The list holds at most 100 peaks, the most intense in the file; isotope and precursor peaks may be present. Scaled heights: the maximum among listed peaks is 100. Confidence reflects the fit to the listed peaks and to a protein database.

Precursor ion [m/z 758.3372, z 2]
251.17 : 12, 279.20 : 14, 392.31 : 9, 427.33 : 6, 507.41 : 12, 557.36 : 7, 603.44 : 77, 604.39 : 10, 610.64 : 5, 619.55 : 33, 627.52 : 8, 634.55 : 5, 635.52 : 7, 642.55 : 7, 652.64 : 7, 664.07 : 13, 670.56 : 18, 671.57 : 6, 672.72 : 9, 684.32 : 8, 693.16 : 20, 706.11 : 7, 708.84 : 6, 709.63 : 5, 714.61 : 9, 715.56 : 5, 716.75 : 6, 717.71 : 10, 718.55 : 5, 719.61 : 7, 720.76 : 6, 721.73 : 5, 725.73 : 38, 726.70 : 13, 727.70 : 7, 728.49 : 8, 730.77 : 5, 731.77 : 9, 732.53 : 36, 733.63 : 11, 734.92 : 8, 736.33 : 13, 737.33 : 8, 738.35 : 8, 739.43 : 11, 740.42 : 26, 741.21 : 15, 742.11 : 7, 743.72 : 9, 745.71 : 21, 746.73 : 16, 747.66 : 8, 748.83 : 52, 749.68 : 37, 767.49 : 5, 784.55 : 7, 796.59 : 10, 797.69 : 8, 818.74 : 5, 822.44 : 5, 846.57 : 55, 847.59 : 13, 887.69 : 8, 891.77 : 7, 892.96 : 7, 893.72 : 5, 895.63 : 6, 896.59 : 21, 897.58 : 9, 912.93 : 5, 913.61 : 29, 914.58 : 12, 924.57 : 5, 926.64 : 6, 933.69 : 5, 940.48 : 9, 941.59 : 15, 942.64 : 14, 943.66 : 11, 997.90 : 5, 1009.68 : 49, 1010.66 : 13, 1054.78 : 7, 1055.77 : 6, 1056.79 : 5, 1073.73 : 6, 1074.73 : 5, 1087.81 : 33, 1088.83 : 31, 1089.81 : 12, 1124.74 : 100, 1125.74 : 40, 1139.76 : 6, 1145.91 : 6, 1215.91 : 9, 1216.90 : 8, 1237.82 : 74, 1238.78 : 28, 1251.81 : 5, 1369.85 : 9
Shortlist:
1. MFIDYNEPETEK - 0.99
Modifications: none
Calculated monoisotopic mass: 1514.6599 Da
Precursor mass error: -0.0 ppm
Intensity explained: 53%
Species: Selaginella moellendorffii
Stretches of unproven order: T10-E11
Fragment annotation:
  279.20 b2
  392.31 b3
  507.41 b4
  603.44 y5
  604.39 y5 isotope
  619.55 y10^2
  642.55 a5
  670.56 b5
  671.57 b5 isotope
  693.16 y11^2
  732.53 y6
  733.63 y6 isotope
  748.83 precursor-18^2
  767.49 b6-17
  784.55 b6
  846.57 y7
  847.59 y7 isotope
  895.63 b7-18
  896.59 b7-17
  897.58 b7-17 isotope
  913.61 b7
  914.58 b7 isotope
  1009.68 y8
  1010.66 b8
  1124.74 y9
  1125.74 y9 isotope
  1139.76 b9
  1237.82 y10
  1238.78 y10 isotope
  1369.85 b11

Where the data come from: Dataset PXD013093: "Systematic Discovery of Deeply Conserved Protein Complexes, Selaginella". Taxonomy: Selaginella moellendorffii. The sample: run type: fraction series; material: green tissue; extract: native protein extract, size exclusion chromatography; fraction: SEC fraction 23. Cleaved with trypsin. Measurements were performed with Orbitrap Fusion Lumos as the instrument. Low-resolution MS/MS; allow 0.5 m/z on fragment masses.